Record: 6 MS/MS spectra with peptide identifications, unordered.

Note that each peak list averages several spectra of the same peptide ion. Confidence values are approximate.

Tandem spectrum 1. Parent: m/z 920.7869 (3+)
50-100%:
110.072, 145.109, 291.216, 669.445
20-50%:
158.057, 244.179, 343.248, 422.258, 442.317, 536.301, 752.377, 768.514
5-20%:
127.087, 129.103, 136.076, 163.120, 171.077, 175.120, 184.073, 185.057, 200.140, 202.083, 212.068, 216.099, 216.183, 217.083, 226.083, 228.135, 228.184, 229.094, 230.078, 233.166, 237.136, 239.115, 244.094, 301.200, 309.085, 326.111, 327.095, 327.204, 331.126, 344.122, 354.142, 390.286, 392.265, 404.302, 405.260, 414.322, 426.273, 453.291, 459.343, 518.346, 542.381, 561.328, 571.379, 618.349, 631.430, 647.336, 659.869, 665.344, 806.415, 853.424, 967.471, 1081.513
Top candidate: (itraq4)-VVVQVVHTDNTNNDNNTSENMK(itraq4), confident
Modifications: an iTRAQ 4-plex tag on the N-terminus and an iTRAQ 4-plex tag on K22
Matched intensity: 73%
Peak annotations: [(291.216, "y1"), (422.258, "y2"), (536.301, "y3"), (665.344, "y4"), (752.377, "y5"), (853.424, "y6"), (967.471, "y7"), (1081.513, "y8"), (244.179, "b1"), (343.248, "b2"), (442.317, "b3"), (669.445, "b5"), (768.514, "b6"), (453.291, "b7^2+"), (561.328, "b9^2+"), (618.349, "b10^2+"), (647.336, "y4-18"), (659.869, "b11-18^2+"), (216.183, "a1"), (414.322, "a3"), (200.140, "internal VQ-28"), (202.083, "internal DN-28"), (216.099, "internal NT"), (217.083, "internal TD"), (226.083, "internal EN-18"), (228.135, "internal VQ"), (229.094, "internal NN"), (230.078, "internal DN"), (237.136, "internal VH"), (239.115, "internal HT"), (244.094, "internal EN"), (327.204, "internal VVQ"), (331.126, "internal TDN"), (344.122, "internal NND"), (354.142, "internal HTD"), (426.273, "internal VVQV"), (110.072, "immonium H"), (145.109, "whole tag")]

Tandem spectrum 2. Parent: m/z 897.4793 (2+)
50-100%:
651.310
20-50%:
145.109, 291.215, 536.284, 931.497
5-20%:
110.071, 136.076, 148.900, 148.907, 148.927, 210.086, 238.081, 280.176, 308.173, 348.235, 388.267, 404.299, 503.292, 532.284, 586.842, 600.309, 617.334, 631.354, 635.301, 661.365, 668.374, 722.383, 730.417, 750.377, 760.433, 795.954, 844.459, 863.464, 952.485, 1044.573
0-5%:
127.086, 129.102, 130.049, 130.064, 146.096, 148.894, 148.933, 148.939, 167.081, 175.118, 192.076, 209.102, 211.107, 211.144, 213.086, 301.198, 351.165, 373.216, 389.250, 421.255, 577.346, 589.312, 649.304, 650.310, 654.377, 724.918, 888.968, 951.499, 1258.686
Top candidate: (itraq4)-YIDDVISNINNLTR, confident
Modifications: an iTRAQ 4-plex tag on the N-terminus
Matched intensity: 56%
Peak annotations: [(175.118, "y1"), (389.250, "y3"), (503.292, "y4"), (617.334, "y5"), (730.417, "y6"), (844.459, "y7"), (931.497, "y8"), (1044.573, "y9"), (1258.686, "y11"), (308.173, "b1"), (421.255, "b2"), (536.284, "b3"), (651.310, "b4"), (750.377, "b5"), (863.464, "b6"), (600.309, "y5-17"), (280.176, "a1"), (722.383, "a5"), (888.968, "p-17^2+"), (136.076, "immonium Y"), (145.109, "whole tag")]

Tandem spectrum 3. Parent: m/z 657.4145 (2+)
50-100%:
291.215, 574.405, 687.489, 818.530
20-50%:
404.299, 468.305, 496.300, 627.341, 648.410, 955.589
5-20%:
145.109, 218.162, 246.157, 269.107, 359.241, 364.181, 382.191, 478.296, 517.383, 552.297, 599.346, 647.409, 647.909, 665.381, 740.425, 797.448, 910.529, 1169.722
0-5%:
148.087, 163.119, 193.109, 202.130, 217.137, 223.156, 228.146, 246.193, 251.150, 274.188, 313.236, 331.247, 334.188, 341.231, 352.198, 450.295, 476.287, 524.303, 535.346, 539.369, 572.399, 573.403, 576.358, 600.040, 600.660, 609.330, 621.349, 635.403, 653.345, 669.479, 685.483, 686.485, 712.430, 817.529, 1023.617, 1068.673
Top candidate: (itraq4)-TIHMIGLLK(itraq4), confident
Modifications: an iTRAQ 4-plex tag on the N-terminus and an iTRAQ 4-plex tag on K9
Matched intensity: 84%
Peak annotations: [(291.215, "y1"), (404.299, "y2"), (517.383, "y3"), (574.405, "y4"), (687.489, "y5"), (818.530, "y6"), (955.589, "y7"), (478.296, "y7^2+"), (1068.673, "y8"), (246.157, "b1"), (359.241, "b2"), (496.300, "b3"), (627.341, "b4"), (740.425, "b5"), (797.448, "b6"), (910.529, "b7"), (1023.617, "b8"), (274.188, "y1-17"), (341.231, "b2-18"), (609.330, "b4-18"), (218.162, "a1"), (331.247, "a2"), (468.305, "a3"), (599.346, "a4"), (712.430, "a5"), (648.410, "p-18^2+"), (223.156, "internal IH-28"), (251.150, "internal IH"), (269.107, "internal HM"), (382.191, "internal IHM"), (145.109, "whole tag")]

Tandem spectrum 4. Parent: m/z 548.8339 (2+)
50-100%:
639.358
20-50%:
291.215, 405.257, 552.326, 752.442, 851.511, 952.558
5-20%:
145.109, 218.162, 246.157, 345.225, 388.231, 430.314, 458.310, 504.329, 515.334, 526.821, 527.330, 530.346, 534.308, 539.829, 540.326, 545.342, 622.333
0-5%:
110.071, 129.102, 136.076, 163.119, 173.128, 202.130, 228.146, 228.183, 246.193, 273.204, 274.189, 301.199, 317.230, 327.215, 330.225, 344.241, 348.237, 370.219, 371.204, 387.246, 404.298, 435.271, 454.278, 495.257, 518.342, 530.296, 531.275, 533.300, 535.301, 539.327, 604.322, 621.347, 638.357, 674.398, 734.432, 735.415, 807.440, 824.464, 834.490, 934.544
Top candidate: (itraq4)-TVISFNK(itraq4), confident
Modifications: an iTRAQ 4-plex tag on the N-terminus and an iTRAQ 4-plex tag on K7
Matched intensity: 77%
Peak annotations: [(291.215, "y1"), (405.257, "y2"), (552.326, "y3"), (639.358, "y4"), (752.442, "y5"), (851.511, "y6"), (246.157, "b1"), (345.225, "b2"), (458.310, "b3"), (545.342, "b4"), (273.204, "y1-18"), (274.189, "y1-17"), (387.246, "y2-18"), (388.231, "y2-17"), (534.308, "y3-18"), (535.301, "y3-17"), (621.347, "y4-18"), (622.333, "y4-17"), (734.432, "y5-18"), (735.415, "y5-17"), (834.490, "y6-17"), (327.215, "b2-18"), (527.330, "b4-18"), (674.398, "b5-18"), (218.162, "a1"), (317.230, "a2"), (430.314, "a3"), (539.829, "p-18^2+"), (540.326, "p-17^2+"), (145.109, "whole tag")]

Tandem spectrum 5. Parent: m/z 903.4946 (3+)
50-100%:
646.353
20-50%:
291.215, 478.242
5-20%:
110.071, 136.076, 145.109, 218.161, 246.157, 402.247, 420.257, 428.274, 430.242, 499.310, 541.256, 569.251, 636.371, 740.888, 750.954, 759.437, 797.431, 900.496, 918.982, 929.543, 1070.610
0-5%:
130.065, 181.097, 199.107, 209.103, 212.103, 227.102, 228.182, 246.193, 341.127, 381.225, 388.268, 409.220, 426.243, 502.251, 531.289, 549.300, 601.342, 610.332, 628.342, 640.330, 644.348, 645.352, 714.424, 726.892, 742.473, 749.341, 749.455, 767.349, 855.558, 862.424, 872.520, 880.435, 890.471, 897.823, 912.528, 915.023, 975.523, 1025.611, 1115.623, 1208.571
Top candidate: (itraq4)-TYC(cam)PTINVDK(itraq4)LWGLLPEEK(itraq4), confident
Modifications: an iTRAQ 4-plex tag on the N-terminus, carbamidomethylation on C3, an iTRAQ 4-plex tag on K10 and an iTRAQ 4-plex tag on K19
Matched intensity: 72%
Peak annotations: [(291.215, "y1"), (420.257, "y2"), (549.300, "y3"), (646.353, "y4"), (759.437, "y5"), (872.520, "y6"), (929.543, "y7"), (1115.623, "y8"), (750.954, "y10^2+"), (915.023, "y13^2+"), (1070.610, "y16^2+"), (246.157, "b1"), (409.220, "b2"), (569.251, "b3"), (767.349, "b5"), (880.435, "b6"), (1208.571, "b9"), (740.888, "b10^2+"), (797.431, "b11^2+"), (890.471, "b12^2+"), (918.982, "b13^2+"), (975.523, "b14^2+"), (402.247, "y2-18"), (531.289, "y3-18"), (628.342, "y4-18"), (749.341, "b5-18"), (862.424, "b6-18"), (218.161, "a1"), (381.225, "a2"), (541.256, "a3"), (897.823, "p-17^3+"), (181.097, "internal PT-18"), (199.107, "internal PT"), (227.102, "internal PE"), (601.342, "internal NVDK(itraq4)"), (640.330, "internal PTINVD"), (136.076, "immonium Y"), (145.109, "whole tag")]

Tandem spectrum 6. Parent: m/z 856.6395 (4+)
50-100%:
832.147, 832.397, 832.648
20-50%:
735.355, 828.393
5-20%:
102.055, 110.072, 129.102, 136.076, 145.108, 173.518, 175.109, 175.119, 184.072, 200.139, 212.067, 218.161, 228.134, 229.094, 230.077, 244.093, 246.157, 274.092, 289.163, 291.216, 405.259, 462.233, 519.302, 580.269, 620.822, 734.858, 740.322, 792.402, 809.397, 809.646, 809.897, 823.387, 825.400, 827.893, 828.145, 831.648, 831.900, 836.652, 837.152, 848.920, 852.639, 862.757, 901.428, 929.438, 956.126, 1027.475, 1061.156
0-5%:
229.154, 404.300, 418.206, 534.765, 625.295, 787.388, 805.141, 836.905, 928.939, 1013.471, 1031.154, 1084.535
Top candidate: (itraq4)-TSEYDVEK(itraq4)NDLNIQNDENIC(cam)S(ph)RENR, confident
Modifications: an iTRAQ 4-plex tag on the N-terminus, an iTRAQ 4-plex tag on K8, carbamidomethylation on C20 and phosphorylation on S21
Matched intensity: 54%
Peak annotations: [(175.119, "y1"), (289.163, "y2"), (418.206, "y3"), (246.157, "b1"), (462.233, "b3"), (625.295, "b4"), (740.322, "b5"), (620.822, "b8^2+"), (735.355, "b10^2+"), (848.920, "b12^2+"), (580.269, "y9-98^2+"), (928.939, "y15-98^2+"), (218.161, "a1"), (832.147, "p-98^4+"), (102.055, "immonium E"), (136.076, "immonium Y"), (145.108, "whole tag"), (832.397, "p-98^4+ isotope"), (832.648, "p-98^4+ 2nd isotope"), (929.438, "y15-98^2+ isotope")]

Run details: Sample organism: Plasmodium falciparum. Ions fragmented via HCD.